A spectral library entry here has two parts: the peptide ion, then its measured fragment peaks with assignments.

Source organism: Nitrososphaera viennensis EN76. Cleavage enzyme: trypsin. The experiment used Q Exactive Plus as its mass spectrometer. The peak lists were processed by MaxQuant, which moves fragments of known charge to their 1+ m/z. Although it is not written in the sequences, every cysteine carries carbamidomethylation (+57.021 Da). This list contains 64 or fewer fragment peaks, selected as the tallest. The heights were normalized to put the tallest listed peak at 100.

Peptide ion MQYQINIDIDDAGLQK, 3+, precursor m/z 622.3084
129.102 15 y1-H2O
130.086 5 y1-NH3
136.076 7 immonium Y
146.258 3
147.112 8 y1
149.075 3
160.079 4
171.113 5 internal GL
175.119 3
183.113 6
200.139 20 internal IN-CO
201.123 33 internal ID-CO
226.118 6
228.135 10 internal IN
229.118 23 internal ID
233.165 10
240.134 6
242.150 4 internal QI
257.162 4 y2-H2O
258.144 17 y2-NH3
260.106 67 b2
275.171 19 y2
292.129 32 internal QY
320.125 3
343.161 5 internal NID
357.178 5 internal DAGL
359.118 7 internal DDAG
388.254 4 y3
394.409 4
403.163 4
423.171 10 b3
440.194 4
444.210 3
445.278 11 y4
472.201 4
501.775 20
516.315 35 y5
551.226 38 b4
565.496 4
567.268 4
631.343 23 y6
664.312 17 b5
729.334 5 y7-NH3
746.367 100 y7
761.336 8 b6-NH3
778.354 15 b6
859.454 35 y8
934.459 4
974.485 56 y9
1158.958 4
Posterior probability: 0.99

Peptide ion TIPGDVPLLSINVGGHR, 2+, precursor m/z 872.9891
120.081 2
155.082 2 internal PG
175.119 3 y1
183.149 1 internal IP-CO
187.144 16 a2
211.144 2 internal IP
215.140 3 b2
270.108 33 internal PGD
305.181 1
324.230 2 internal PLL
341.182 34
369.176 33 internal PGDV
426.220 4 y4
438.235 1
452.213 2
466.229 2 b5-H2O
470.224 1
547.312 2
551.319 1
565.297 2 b6-H2O
579.312 2 internal PGDVPL
583.312 1 b6
639.331 5 y6
664.403 1
692.394 3
710.374 1
752.416 4 y7
839.448 19 y8
952.531 9 y9
1065.614 4 y10
1145.650 2 y11-NH3
1162.670 100 y11
1261.738 5 y12
1433.784 3
1513.829 1
1530.839 55 y15
Posterior probability: 0.99

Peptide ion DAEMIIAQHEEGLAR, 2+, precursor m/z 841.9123
118.043 2
129.102 15
131.082 2
159.076 6 a2
175.120 4 y1
187.072 22 b2
217.137 3 internal MI-CO
245.133 2 internal MI
246.157 4 y2
261.091 5 internal EM
316.114 99 b3
384.178 2
416.260 15 y4
419.158 2 a4
447.154 74 b4
487.256 2 internal EMII
511.523 2
532.243 8 a5
545.302 6 y5
560.239 32 b5
562.298 3 y10++
618.841 6 y11++
673.324 5 b6
674.340 6 y6
684.354 2 y12++
811.405 42 y7
922.448 5 y8-NH3
939.469 28 y8
1001.581 2
1010.501 90 y9
1123.586 100 y10
1235.743 2
1236.671 24 y11
1367.718 5 y12
1682.823 44 precursor
Posterior probability: 0.99